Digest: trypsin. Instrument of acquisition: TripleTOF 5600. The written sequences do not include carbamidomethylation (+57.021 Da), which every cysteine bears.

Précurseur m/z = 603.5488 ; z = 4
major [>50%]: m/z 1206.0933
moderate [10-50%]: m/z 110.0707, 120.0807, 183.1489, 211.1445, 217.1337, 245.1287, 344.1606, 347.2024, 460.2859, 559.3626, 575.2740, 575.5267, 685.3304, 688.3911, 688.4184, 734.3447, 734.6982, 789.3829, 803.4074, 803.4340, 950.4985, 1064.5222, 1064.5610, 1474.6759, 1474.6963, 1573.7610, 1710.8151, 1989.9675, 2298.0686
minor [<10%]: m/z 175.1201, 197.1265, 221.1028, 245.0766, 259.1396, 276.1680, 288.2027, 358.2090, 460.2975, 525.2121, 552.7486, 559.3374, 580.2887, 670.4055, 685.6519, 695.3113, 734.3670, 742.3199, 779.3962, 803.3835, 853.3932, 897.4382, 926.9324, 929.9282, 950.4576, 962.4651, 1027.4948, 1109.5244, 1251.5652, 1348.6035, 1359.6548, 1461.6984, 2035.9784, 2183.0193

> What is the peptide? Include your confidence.
LPFPVM[+15.9949]HVDTGHNFDEVIATR
Match confidence: firm

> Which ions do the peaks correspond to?
* 1206.0933 = precursor^2
* 460.2859 = y(4)
* 217.1337 = int PF-28
* 803.4340 = y(7)
* 950.4985 = y(8)
* 685.3304 = y(18)^3
* 347.2024 = y(3)
* 110.0707 = Imm-H
* 245.1287 = int PF
* 688.3911 = y(6)
* 559.3626 = y(5)
* 1064.5222 = y(9)
* 1710.8151 = y(15)
* 575.2740 = b(15)^3
* 120.0807 = Imm-F
* 183.1489 = a(2)
* 2298.0686 = y(20)
* 1989.9675 = y(18)-64
* 211.1445 = b(2)
* 734.3447 = y(19)^3
* 344.1606 = int PVM[+15.9949]
* 1474.6963 = y(13)
* 1573.7610 = y(14)
* 1359.6548 = y(12)
* 245.0766 = int DE
* 580.2887 = int PVM[+15.9949]HV
* 853.3932 = b(15)-18^2
* 695.3113 = int PVM[+15.9949]HVD
* 1027.4948 = y(18)^2
* 259.1396 = y(2)-17
* 358.2090 = b(3)
* 276.1680 = y(2)
* 197.1265 = int PV
* 175.1201 = y(1)
* 1461.6984 = b(13)
* 926.9324 = b(16)^2
* 2183.0193 = y(19)-18
* 2035.9784 = y(18)-18
* 670.4055 = y(6)-18

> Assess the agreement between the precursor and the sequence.
Computed m/z 603.5508, giving -3.3 ppm error.

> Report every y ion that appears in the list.
y1, y2, y3, y4, y5, y6, y7, y8, y9, y12, y13, y14, y15, y18, y19 and y20.